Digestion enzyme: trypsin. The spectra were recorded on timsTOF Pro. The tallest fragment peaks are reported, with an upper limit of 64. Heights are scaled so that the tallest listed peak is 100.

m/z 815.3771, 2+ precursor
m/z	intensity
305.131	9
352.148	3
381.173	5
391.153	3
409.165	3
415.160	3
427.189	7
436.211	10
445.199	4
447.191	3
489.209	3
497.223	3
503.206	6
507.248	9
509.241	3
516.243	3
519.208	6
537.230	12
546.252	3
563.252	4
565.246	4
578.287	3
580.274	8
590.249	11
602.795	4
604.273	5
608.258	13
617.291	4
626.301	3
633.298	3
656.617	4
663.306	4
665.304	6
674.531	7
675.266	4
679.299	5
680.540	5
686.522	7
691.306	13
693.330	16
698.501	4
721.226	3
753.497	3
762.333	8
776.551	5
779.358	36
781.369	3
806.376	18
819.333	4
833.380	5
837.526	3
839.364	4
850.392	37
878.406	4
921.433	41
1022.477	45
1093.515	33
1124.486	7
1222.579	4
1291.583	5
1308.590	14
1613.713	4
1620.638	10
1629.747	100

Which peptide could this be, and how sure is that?
YSASQATAASNAASSSR
ID confidence: almost certain, 99%
Alternative assignments: none in contention

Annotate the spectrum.
1022.477 → y11
921.433 → y10
850.392 → y9
779.358 → y8
1093.515 → y12
806.376 → parent-H2O++
1308.590 → y14
691.306 → b7-H2O
608.258 → b6
537.230 → b5
590.249 → b6-H2O
436.211 → y4
507.248 → y5
762.333 → b8-H2O
519.208 → b5-H2O
1291.583 → y14-NH3
833.380 → b9-H2O
381.173 → y8-H2O++
391.153 → b4-H2O
578.287 → y6
409.165 → b4

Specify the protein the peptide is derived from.
Fibroin 2A (A0A8K1SRZ6), residues 755 to 771.

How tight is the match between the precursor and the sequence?
Expected m/z 815.3768; deviation +0.4 ppm.

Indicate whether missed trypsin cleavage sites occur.
There are none.

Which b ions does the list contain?
b4, b5 and b6.